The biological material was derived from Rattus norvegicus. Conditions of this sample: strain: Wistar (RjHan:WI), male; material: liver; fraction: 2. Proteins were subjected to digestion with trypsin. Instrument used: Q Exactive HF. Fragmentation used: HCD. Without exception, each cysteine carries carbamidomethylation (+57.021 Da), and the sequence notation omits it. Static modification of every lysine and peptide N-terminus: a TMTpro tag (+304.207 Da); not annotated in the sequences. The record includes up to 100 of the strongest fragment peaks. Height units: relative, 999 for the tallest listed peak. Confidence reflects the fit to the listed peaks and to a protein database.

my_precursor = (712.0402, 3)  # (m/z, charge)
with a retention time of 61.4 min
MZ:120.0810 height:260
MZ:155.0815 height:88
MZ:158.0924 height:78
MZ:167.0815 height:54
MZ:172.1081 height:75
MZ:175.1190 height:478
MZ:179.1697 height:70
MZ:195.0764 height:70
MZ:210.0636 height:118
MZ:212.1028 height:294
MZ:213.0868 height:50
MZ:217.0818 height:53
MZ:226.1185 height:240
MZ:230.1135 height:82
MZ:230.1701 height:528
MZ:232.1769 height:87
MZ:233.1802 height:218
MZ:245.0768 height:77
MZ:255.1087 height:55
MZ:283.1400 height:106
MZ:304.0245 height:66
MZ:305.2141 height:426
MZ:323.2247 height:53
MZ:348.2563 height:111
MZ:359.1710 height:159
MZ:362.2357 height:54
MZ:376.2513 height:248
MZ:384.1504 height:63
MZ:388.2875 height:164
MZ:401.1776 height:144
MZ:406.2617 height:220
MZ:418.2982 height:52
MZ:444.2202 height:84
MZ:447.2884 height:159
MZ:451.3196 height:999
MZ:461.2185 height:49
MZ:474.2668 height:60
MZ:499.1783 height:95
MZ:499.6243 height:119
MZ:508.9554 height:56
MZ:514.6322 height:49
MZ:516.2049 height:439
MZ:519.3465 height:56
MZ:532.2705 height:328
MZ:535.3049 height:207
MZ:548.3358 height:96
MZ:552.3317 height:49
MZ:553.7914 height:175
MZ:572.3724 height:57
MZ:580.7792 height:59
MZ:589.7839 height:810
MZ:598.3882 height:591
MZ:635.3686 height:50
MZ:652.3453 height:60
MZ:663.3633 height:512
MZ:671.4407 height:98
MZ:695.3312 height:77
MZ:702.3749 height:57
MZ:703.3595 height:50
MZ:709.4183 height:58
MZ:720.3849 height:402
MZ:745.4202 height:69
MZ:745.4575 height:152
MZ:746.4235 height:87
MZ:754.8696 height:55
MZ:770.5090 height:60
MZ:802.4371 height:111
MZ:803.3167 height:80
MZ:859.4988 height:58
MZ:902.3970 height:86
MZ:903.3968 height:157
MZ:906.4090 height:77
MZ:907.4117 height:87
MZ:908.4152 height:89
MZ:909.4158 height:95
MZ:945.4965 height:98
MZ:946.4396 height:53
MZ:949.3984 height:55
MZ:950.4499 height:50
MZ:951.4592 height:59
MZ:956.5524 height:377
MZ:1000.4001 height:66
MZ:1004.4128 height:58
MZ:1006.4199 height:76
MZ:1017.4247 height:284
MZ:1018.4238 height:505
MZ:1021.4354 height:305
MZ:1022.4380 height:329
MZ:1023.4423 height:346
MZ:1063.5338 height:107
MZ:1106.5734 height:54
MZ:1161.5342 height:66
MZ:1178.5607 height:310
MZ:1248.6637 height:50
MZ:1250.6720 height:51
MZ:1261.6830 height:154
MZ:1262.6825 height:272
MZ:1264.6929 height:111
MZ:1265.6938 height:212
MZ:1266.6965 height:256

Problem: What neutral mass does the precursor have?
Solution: 2133.099 Da; that is (m/z − 1.00728) times 3.

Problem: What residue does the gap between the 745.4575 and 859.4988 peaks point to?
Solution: The two peaks differ by 114.0413; this matches asparagine (N), residue mass 114.0429.

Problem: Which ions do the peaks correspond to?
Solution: y1+ at 451.32 | y2+ at 598.39 | y3+ at 745.46 | y4+ at 859.50 | y5+ at 956.55 | b1+ at 376.25 | b2+ at 447.29 | b3+ at 548.34 | b4+ at 663.36 | b7+ at 1063.53 | b7++ at 532.27 | b8+ at 1178.56 | b8++ at 589.78 | b10++ at 695.33 | b5-NH3+ at 802.44 | b8-NH3+ at 1161.53 | b8-H2O++ at 580.78 | a1+ at 348.26 | a4+ at 635.37 | PNF internal at 359.17 | DRE internal at 401.18 | ATDR internal at 444.22 | DRED internal at 516.20 | imm. F at 120.08 | cleaved tag at 305.21

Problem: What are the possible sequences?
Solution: AATDREDDPNFFK
Confidence: very strong, 99%
Competing matches: none found